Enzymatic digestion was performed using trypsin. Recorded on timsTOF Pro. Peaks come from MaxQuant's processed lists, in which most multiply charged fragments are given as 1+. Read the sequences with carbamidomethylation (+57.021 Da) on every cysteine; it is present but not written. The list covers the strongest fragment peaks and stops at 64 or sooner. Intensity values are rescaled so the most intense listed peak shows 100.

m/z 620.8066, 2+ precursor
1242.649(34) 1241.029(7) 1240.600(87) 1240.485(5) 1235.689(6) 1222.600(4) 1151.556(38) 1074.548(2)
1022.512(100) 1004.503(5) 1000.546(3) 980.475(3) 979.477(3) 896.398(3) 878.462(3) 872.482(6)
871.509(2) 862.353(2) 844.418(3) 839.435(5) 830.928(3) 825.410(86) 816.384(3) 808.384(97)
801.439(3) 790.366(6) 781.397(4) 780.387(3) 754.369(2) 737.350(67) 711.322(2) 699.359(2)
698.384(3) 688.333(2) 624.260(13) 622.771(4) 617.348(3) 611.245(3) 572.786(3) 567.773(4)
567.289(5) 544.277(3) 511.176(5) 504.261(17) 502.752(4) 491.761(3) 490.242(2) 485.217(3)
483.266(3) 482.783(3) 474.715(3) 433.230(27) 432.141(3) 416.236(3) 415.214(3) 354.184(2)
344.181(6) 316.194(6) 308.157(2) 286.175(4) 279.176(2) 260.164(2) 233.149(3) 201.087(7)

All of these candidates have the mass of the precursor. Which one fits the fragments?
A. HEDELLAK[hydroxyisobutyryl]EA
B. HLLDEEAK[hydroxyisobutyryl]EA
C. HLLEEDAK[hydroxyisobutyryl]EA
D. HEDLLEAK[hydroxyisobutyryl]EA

(A)
Match counts for b and y ions: 9 for A, 6 for B, 6 for C and 6 for D.

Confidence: 90%
Peak annotations: b8 = 1022.512, b7 = 808.384, parent = 1240.600, b6 = 737.350, b9 = 1151.556, y3 = 433.230, y4 = 504.261, b5 = 624.260, y2-H2O = 201.087, int(K[hydroxyisobutyryl]E) = 344.181, b7-H2O = 790.366, b4 = 511.176, b8-H2O = 1004.503, b8-H2O 2+ = 502.752, int(AK[hydroxyisobutyryl]) = 286.175, b9-NH3 2+ = 567.773, y3-H2O = 415.214, y5 = 617.348, a7 = 780.387